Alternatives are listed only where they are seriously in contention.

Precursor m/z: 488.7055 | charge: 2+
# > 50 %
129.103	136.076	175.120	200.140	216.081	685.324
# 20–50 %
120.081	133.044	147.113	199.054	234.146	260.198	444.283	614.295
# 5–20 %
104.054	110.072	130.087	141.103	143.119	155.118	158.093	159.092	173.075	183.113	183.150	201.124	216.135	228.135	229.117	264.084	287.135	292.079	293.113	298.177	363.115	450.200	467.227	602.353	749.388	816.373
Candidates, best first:
  C[Carbamidomethyl]MAFYER - 0.99
Modifications: carbamidomethylation on C1
Matched intensity: 39%
Bonds covered: 5 of 6
Protein match: ATP-dependent 6-phosphofructokinase (emp-3, Q7SI23)
Location: 137-143
Protein's organism: Neurospora crassa
Interpreted peaks: y1 at 175.12 | y3 at 467.23 | y4 at 614.30 | y5 at 685.32 | y6 at 816.37 | b2 at 292.08 | b3 at 363.12 | y1-17 at 158.09 | y2-17 at 287.14 | y3-17 at 450.20 | a1 at 133.04 | a2 at 264.08 | imm(M) at 104.05 | imm(F) at 120.08 | imm(Y) at 136.08

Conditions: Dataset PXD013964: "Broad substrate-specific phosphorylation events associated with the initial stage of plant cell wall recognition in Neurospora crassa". Organism: Neurospora crassa. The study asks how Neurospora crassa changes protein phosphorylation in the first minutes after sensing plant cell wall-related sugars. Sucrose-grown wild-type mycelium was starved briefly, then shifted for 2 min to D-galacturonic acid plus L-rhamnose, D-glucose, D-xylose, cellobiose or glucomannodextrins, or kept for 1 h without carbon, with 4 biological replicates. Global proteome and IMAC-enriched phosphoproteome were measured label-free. The sample was digested using trypsin. Spectra were acquired on Q Exactive.